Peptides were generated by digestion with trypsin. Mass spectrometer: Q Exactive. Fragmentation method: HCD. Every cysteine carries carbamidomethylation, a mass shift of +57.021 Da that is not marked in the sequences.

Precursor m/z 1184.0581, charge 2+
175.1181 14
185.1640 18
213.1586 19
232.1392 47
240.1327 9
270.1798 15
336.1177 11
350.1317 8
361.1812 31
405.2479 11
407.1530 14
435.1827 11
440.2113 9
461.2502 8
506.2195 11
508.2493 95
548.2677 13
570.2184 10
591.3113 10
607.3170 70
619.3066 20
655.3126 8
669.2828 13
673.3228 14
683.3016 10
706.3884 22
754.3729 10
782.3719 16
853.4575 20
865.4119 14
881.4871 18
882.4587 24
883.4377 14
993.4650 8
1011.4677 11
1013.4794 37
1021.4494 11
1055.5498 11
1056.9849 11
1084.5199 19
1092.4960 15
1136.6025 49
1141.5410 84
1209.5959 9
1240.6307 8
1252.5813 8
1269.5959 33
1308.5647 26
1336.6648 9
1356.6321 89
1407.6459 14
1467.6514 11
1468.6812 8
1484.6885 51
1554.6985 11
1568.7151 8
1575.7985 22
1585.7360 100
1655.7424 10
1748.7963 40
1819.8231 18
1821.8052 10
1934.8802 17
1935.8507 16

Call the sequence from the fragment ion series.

The uncharged mass of the precursor at m/z 1184.0581 (2+) is 2366.102 Da.

y ions: C-terminus first, starting mass water plus a proton (19.018):
y1 175.1181: +156.1003 = R
y2 232.1392: +57.0211 = G
y3 361.1812: +129.0420 = E
y4 508.2493: +147.0681 = F
y5 607.3170: +99.0677 = V
y6 706.3884: +99.0714 = V
y7 853.4575: +147.0691 = F
y8 1013.4794: +160.0219 = C(+57.02)
y9 1084.5199: +71.0405 = A
y10 1141.5410: +57.0211 = G
y11 1269.5959: +128.0549 = Q
y12 1356.6321: +87.0362 = S
y13 1484.6885: +128.0564 = Q
y14 1585.7360: +101.0475 = T
y15 1748.7963: +163.0603 = Y
y16 1819.8231: +71.0268 = A
Beyond the last y ion, up to the whole peptide (MH+): 547.29 = a gap (residues unknown)

b ladder, read from the N-terminal end, beginning with a proton (1.007):
b2 213.1586: +212.1513 = a mass that would fit L/I + V
b3 270.1798: +57.0212 = G
b5 548.2677: +278.0879 = a mass that would fit D + Y, or M + M(+15.99)
b6 619.3066: +71.0389 = A
b7 782.3719: +163.0653 = Y
b9 1011.4677: +229.0958 = a mass that would fit Q + T

The steps fix <gap 212.1513>G<gap 278.0879>AYTQSQGACFVVFEGR, where a mass stands for residues that they leave open.

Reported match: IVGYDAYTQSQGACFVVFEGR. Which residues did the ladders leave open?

212.1513 Da is IV, whose residues add up to 212.152.
278.0879 Da is YD, whose residues add up to 278.090.
Peptide mass: 2366.100 Da (calculated).

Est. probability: 0.99
Peak labels:
175.12,y1
232.14,y2
361.18,y3
508.25,y4
607.32,y5
706.39,y6
853.46,y7
1013.48,y8
1084.52,y9
1141.54,y10
1269.60,y11
1356.63,y12
1484.69,y13
1585.74,y14
1748.80,y15
1819.82,y16
213.16,b2
270.18,b3
548.27,b5
619.31,b6
782.37,b7
1011.47,b9
1252.58,y11-17
1467.65,y13-17
1568.72,y14-17
865.41,b8-18
993.47,b9-18
185.16,a2
591.31,a6
754.37,a7
336.12,int. GYD
350.13,int. YDA
407.15,int. GYDA
435.18,int. VGYD